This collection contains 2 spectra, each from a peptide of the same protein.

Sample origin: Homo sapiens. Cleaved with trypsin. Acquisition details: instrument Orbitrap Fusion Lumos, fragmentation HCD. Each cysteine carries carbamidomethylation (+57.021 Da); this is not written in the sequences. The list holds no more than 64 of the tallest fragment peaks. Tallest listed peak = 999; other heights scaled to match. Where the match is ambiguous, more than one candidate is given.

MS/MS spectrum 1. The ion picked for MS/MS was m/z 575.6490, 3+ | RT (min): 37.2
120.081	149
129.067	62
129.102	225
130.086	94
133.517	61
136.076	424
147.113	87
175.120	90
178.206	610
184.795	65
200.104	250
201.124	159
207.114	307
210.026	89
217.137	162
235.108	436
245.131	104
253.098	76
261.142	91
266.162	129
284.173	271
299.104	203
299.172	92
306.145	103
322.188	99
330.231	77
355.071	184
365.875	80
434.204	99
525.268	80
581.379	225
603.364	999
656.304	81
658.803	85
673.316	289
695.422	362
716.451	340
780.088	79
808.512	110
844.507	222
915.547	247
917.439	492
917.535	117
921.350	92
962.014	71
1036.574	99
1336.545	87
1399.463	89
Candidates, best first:
  MLFHGSPFINAIIHK (confidence 99%)
Marked peaks:
120.081	149	immonium F
129.067	62	?
129.102	225	y1-H2O
130.086	94	y1-NH3
133.517	61	?
136.076	424	?
147.113	87	y1
175.120	90	?
178.206	610	?
184.795	65	?
200.104	250	?
201.124	159	?
207.114	307	?
210.026	89	?
217.137	162	a2
235.108	436	?
245.131	104	b2
253.098	76	?
261.142	91	?
266.162	129	y2-H2O
284.173	271	y2
299.104	203	?
299.172	92	internal INA
306.145	103	?
322.188	99	?
330.231	77	?
355.071	184	?
365.875	80	?
434.204	99	?
525.268	80	?
581.379	225	y5
603.364	999	?
656.304	81	?
658.803	85	?
673.316	289	b6
695.422	362	y6
716.451	340	?
780.088	79	?
808.512	110	y7
844.507	222	?
915.547	247	?
917.439	492	b8
917.535	117	?
921.350	92	?
962.014	71	?
1036.574	99	?
1336.545	87	?
1399.463	89	?
Likely interfering peptide: YAAQLPALFR/2 at m/z 575.32, with y1 175.120, b2 235.108, b3 306.145, y2 322.188, b4 434.204, y5 603.364, y6 716.451, y7 844.507, y8 915.547

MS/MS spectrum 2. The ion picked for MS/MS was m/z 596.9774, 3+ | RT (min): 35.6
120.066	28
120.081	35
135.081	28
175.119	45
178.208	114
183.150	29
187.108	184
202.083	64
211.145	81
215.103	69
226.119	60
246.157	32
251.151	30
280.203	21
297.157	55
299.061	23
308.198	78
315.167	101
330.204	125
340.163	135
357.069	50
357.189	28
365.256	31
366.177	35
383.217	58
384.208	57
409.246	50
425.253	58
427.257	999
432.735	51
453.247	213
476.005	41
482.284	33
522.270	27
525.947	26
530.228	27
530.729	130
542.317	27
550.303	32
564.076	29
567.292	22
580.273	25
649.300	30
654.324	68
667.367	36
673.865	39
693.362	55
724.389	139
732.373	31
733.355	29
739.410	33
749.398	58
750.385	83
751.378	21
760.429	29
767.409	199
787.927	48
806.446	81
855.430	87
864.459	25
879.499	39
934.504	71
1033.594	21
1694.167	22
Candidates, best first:
  DVVEHLLQMGANVHAR (confidence 99%)
Marked peaks:
120.066	28	?
120.081	35	?
135.081	28	?
175.119	45	y1
178.208	114	?
183.150	29	?
187.108	184	a2
202.083	64	?
211.145	81	?
215.103	69	b2
226.119	60	?
246.157	32	y2
251.151	30	?
280.203	21	?
297.157	55	?
299.061	23	?
308.198	78	?
315.167	101	?
330.204	125	?
340.163	135	?
357.069	50	?
357.189	28	?
365.256	31	?
366.177	35	internal VEH
383.217	58	y3
384.208	57	?
409.246	50	?
425.253	58	?
427.257	999	?
432.735	51	?
453.247	213	?
476.005	41	?
482.284	33	y4
522.270	27	?
525.947	26	?
530.228	27	?
530.729	130	?
542.317	27	?
550.303	32	?
564.076	29	?
567.292	22	?
580.273	25	b5
649.300	30	?
654.324	68	b12++
667.367	36	y6
673.865	39	y12++
693.362	55	b6
724.389	139	y7
732.373	31	?
733.355	29	?
739.410	33	?
749.398	58	?
750.385	83	?
751.378	21	?
760.429	29	?
767.409	199	?
787.927	48	y14++
806.446	81	b7
855.430	87	y8
864.459	25	?
879.499	39	?
934.504	71	b8
1033.594	21	?
1694.167	22	?

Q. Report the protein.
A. Poly [ADP-ribose] polymerase tankyrase-1 (TNKS, O95271).

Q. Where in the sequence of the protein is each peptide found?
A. DVVEHLLQMGANVHAR (230-245), MLFHGSPFINAIIHK (1181-1195).

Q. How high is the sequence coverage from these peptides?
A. That is 31 of 1327 residues, so 2%.